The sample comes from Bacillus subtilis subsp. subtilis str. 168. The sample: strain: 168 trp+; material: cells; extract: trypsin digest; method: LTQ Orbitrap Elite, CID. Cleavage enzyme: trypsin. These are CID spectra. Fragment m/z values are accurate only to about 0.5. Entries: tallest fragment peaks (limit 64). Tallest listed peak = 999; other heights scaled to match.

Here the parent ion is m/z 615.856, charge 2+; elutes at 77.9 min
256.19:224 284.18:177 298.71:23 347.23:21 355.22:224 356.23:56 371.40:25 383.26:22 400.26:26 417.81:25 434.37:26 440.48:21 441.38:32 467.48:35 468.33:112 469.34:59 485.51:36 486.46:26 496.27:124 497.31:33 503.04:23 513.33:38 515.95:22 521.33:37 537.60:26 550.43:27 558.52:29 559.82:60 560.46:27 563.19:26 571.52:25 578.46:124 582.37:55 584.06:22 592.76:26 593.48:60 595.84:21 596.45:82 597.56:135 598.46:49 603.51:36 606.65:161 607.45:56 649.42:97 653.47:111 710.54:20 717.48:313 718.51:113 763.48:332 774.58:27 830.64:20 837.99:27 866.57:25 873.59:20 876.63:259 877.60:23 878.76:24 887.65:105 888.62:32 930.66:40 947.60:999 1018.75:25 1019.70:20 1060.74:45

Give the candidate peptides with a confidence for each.
1. [Carbamidomethyl]-IIAINAGSSSLK (good)

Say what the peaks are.
347.23	y3 +SLK
434.37	y4 +S
521.33	y5 +S
578.46	y6 +G
649.42	y7 +A
763.48	y8 +N
876.63	y9 +I
947.60	y10 +A
1060.74	y11 +I
284.18	b2 +[Carbamidomethyl]-II
355.22	b3 +A
468.33	b4 +I
582.37	b5 +N
653.47	b6 +A
710.54	b7 +G
560.46	y6-H2O
866.57	b9-H2O
256.19	a2
440.48	a4
356.23	b3 isotope
877.60	y9 isotope

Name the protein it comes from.
Acetate kinase (ackA, P37877), residues 4 to 15.

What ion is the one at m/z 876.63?
That's y9 at m/z 876.63, in other words the last 9 residues (INAGSSSLK), charge 1+.

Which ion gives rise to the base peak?
Ion: y10. m/z: 947.60. Corresponds to the last 10 residues (AINAGSSSLK), charge 1+.